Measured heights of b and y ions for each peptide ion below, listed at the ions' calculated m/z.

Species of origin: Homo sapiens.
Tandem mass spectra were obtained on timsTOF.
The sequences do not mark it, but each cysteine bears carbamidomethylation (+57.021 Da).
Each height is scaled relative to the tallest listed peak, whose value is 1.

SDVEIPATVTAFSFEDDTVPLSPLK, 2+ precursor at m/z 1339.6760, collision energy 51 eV
302.135 = 0.86 b3
357.250 = 0.69 y3
431.177 = 1.00 b4
544.261 = 0.66 b5
641.314 = 0.63 b6
654.419 = 0.73 y6
712.351 = 0.24 b7
813.399 = 0.27 b8
912.467 = 0.59 b9
1013.515 = 0.37 b10
1318.652 = 0.55 b13
1360.699 = 0.53 y12
1447.731 = 0.50 y13
1594.764 = 0.49 b15
1594.800 = 0.42 y14
1665.837 = 0.39 y15

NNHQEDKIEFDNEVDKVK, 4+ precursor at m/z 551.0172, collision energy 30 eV
246.181 = 0.49 y2
294.689 = 0.44 y5 2+
366.152 = 0.46 b3
416.232 = 0.40 y7 2+
433.691 = 0.62 b7 2+
489.303 = 1.00 y4
494.211 = 0.41 b4
547.280 = 0.37 y9 2+
554.755 = 0.44 b9 2+
588.372 = 0.39 y5
611.801 = 0.22 y10 2+
623.253 = 0.39 b5
628.289 = 0.10 b10 2+
668.343 = 0.35 y11 2+
685.802 = 0.78 b11 2+
717.414 = 0.22 y6
738.280 = 0.44 b6
742.824 = 0.30 b12 2+
831.457 = 0.12 y7
866.375 = 0.23 b7
918.455 = 0.14 y15 2+
946.484 = 0.22 y8
979.459 = 0.18 b8
1093.552 = 0.21 y9

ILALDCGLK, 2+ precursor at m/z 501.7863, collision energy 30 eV
227.175 = 0.06 b2
260.197 = 0.20 y2
298.213 = 0.19 b3
317.218 = 0.13 y3
477.249 = 0.26 y4
592.276 = 0.39 y5
705.360 = 0.46 y6
743.376 = 0.10 b7
776.397 = 1.00 y7
856.460 = 0.06 b8
889.481 = 0.21 y8

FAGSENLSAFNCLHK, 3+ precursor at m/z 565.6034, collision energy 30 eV
284.172 = 1.00 y2
363.166 = 0.33 b4
445.221 = 0.71 y7 2+
545.279 = 0.61 y9 2+
557.286 = 0.42 y4
602.301 = 0.58 y10 2+
606.252 = 0.43 b6
666.822 = 0.36 y11 2+
671.329 = 0.51 y5
710.338 = 0.79 y12 2+
719.336 = 0.32 b7
738.849 = 0.30 y13 2+
774.367 = 0.32 y14 2+
818.398 = 0.75 y6
889.435 = 0.62 y7
976.467 = 0.67 y8

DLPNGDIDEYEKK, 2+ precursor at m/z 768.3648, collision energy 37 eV
229.118 = 0.37 b2
404.250 = 0.97 y3
497.235 = 0.30 b5
567.314 = 1.00 y4
612.262 = 0.55 b6
696.356 = 0.83 y5
725.346 = 0.43 b7
811.383 = 0.64 y6
840.373 = 0.31 b8
924.467 = 0.47 y7
1039.494 = 0.52 y8
1096.516 = 0.37 y9
1210.559 = 0.65 y10
1307.611 = 0.58 y11

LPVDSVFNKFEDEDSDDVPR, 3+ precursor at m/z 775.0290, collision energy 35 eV
310.213 = 1.00 b3
371.240 = 0.60 y3
425.239 = 0.39 b4
486.267 = 0.53 y4
601.294 = 0.35 y5
611.340 = 0.45 b6
638.832 = 0.78 b11 2+
688.326 = 0.64 y6
783.339 = 0.47 y13 2+
803.353 = 0.53 y7
818.380 = 0.36 b14 2+
856.874 = 0.64 y14 2+
906.408 = 0.53 y15 2+
919.410 = 0.55 b16 2+
932.396 = 0.40 y8
949.924 = 0.65 y16 2+
1007.437 = 0.61 y17 2+
1047.422 = 0.33 y9
1056.971 = 0.34 y18 2+
1105.498 = 0.65 y19 2+
1176.465 = 0.13 y10
1323.534 = 0.30 y11

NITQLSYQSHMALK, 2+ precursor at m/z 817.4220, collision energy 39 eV
228.134 = 0.73 b2
331.234 = 1.00 y3
457.241 = 0.78 b4
462.274 = 0.41 y4
570.325 = 0.84 b5
599.333 = 0.67 y5
657.357 = 0.67 b6
686.365 = 0.58 y6
814.424 = 0.46 y7
820.420 = 0.67 b7
948.479 = 0.76 b8
977.487 = 0.68 y8
1035.510 = 0.50 b9
1064.519 = 0.25 y9
1177.603 = 0.95 y10
1305.662 = 0.23 y11
1374.647 = 0.62 b12
1406.710 = 0.47 y12

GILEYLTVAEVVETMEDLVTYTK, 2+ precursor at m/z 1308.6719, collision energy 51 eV
411.224 = 1.00 y3
413.239 = 0.37 b4
512.271 = 0.52 y4
576.303 = 0.28 b5
611.340 = 0.52 y5
689.387 = 0.26 b6
790.435 = 0.16 b7
889.503 = 0.39 b8
960.540 = 0.23 b9
1089.583 = 0.64 b10
1099.534 = 0.76 y9
1188.651 = 0.41 b11
1200.582 = 0.58 y10
1287.719 = 0.33 b12
1329.624 = 0.35 y11
1428.693 = 0.32 y12
1527.761 = 0.26 y13
1656.804 = 0.25 y14

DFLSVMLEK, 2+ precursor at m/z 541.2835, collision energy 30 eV
263.103 = 0.49 b2
276.155 = 0.18 y2
376.187 = 0.07 b3
389.239 = 0.16 y3
463.219 = 0.10 b4
520.280 = 0.39 y4
619.348 = 0.42 y5
706.380 = 1.00 y6
819.464 = 0.95 y7

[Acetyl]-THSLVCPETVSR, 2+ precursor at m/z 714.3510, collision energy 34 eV
281.124 = 0.90 b2
361.219 = 0.84 y3
368.156 = 1.00 b3
481.241 = 0.29 b4
580.309 = 0.92 b5
688.362 = 0.45 y6
740.340 = 0.27 b6
848.393 = 0.40 y7
947.461 = 0.72 y8
1060.546 = 0.61 y9
1147.578 = 0.20 y10